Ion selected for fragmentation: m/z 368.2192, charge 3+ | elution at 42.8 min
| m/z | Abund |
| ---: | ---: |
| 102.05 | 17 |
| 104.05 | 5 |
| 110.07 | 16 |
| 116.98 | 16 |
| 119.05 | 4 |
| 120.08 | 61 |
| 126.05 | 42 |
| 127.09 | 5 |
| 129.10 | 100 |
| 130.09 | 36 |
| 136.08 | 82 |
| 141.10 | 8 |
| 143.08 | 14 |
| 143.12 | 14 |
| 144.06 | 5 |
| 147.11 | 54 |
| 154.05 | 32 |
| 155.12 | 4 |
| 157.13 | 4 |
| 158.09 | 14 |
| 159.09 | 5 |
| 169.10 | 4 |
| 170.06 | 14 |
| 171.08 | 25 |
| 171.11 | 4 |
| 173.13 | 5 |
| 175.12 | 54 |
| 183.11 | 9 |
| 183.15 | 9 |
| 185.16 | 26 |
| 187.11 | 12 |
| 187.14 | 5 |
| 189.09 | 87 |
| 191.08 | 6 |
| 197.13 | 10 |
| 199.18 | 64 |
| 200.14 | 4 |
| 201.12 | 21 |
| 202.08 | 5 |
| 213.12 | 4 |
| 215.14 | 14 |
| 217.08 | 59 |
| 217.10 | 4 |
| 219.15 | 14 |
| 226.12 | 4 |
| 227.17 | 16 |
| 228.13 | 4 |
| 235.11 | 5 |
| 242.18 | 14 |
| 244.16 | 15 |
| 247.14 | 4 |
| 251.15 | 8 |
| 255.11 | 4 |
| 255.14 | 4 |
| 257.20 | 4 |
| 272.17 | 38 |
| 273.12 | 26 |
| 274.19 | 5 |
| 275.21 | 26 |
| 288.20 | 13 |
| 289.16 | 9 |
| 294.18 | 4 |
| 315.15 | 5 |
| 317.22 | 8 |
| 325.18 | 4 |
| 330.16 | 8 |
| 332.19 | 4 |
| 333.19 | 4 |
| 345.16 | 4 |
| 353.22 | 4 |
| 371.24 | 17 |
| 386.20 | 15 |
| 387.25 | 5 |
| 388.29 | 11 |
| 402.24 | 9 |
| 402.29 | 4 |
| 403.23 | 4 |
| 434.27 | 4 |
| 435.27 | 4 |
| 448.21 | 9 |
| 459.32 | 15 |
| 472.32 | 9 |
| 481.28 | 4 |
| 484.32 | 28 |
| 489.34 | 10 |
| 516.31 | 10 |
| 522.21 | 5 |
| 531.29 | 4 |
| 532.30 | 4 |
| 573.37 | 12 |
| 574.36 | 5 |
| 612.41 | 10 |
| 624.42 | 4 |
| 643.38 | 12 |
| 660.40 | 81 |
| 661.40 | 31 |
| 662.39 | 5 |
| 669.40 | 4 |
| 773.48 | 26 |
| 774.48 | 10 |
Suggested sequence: SELLSNALKK
Match confidence: confident
Formula: C48H87N13O16 | Theoretical neutral mass: 1101.6394 Da | Matched intensity: 37% | Bond coverage: 8 of 9 | Organism: Vibrio cholerae | Order not fixed by the main ion series: S1-E2
Fragment assignments:
mz,ion
129.10,y1-H2O
189.09,a2
660.40,y6
217.08,b2
147.11,y1
130.09,y1-NH3
273.12,int. SNA
275.21,y2
773.48,y7
102.05,imm E
459.32,y4
386.20,int. LSNA
643.38,y6-NH3
573.37,y5
388.29,y3
330.16,b3
387.25,y7++
257.20,y2-H2O
435.27,y8-NH3++
255.11,int. SNA-H2O

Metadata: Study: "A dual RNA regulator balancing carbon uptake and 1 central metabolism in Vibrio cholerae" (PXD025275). Taxonomy: Vibrio cholerae O1 biovar El Tor str. N16961. Sample details: material: cell lysate immunoprecipitate; genotype: wild type with SPA-tagged vcdP over-expression plasmid; treatment: anti-FLAG pull-down; medium: LB; time: mid-log phase. Proteins were digested with trypsin. Mass spectrometer Q Exactive Plus, fragmentation HCD.